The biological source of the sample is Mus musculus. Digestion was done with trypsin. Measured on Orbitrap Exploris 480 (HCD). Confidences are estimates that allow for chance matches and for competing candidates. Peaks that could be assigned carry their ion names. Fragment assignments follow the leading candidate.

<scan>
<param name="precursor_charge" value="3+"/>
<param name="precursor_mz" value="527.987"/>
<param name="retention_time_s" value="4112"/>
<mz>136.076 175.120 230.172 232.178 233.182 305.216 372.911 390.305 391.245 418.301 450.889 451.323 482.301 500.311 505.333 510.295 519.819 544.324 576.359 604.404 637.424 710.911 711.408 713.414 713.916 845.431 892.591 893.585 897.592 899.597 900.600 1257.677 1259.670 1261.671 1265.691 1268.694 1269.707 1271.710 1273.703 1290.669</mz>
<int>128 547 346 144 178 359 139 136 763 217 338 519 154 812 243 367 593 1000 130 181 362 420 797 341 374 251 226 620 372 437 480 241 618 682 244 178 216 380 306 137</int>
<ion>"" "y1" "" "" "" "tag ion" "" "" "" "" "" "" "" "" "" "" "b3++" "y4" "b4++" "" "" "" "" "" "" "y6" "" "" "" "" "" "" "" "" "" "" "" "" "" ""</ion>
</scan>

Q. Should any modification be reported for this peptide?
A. Yes, the peptide carries a TMTpro tag on the N-terminus and a TMTpro tag on K1.

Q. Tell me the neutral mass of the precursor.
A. Applying (m/z − 1.00728) × 3 yields 1580.939 Da.

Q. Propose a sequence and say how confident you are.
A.
  (tmtpro)-K(tmtpro)WDLQQR - 0.95

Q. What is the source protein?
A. Leucine-rich repeat-containing protein 49 (Lrrc49, Q91YK0), residues 348 to 354.

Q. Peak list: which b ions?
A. b3 and b4.